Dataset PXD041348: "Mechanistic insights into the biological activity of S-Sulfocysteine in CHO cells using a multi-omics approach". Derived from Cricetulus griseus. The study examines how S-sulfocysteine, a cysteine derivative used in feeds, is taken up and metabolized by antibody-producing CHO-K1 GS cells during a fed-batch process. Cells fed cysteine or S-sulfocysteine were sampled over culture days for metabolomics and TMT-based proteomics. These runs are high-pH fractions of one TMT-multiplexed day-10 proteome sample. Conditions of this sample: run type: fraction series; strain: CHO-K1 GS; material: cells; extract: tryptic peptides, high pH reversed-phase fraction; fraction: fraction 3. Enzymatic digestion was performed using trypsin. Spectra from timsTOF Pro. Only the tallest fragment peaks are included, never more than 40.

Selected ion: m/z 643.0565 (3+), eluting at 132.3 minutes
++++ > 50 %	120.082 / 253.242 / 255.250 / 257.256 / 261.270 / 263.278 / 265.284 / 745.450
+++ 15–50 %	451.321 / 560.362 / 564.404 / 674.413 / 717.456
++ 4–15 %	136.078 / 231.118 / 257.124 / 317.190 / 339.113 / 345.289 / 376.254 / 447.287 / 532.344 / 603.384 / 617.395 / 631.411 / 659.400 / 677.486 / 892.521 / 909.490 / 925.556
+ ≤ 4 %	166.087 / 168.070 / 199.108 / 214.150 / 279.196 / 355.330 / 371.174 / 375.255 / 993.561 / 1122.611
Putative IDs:
- (tmtpro)-AAIGGAFTEQILK(tmtpro) [firm]
Chemical formula: C76[13C]14H149N17[15N]4O24
Mass error: +2.1 ppm
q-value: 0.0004
Termini: one end was not made by the enzyme
Peak assignments: 120.082 = immonium F | 745.450 = b6+ | 674.413 = b5+ | 564.404 = y2+ | 451.321 = y1+ | 717.456 = a6+ | 447.287 = b2+ | 677.486 = y3+ | 617.395 = b4+ | 892.521 = b7+ | 376.254 = b1+ | 1122.611 = b9+ | 993.561 = b8+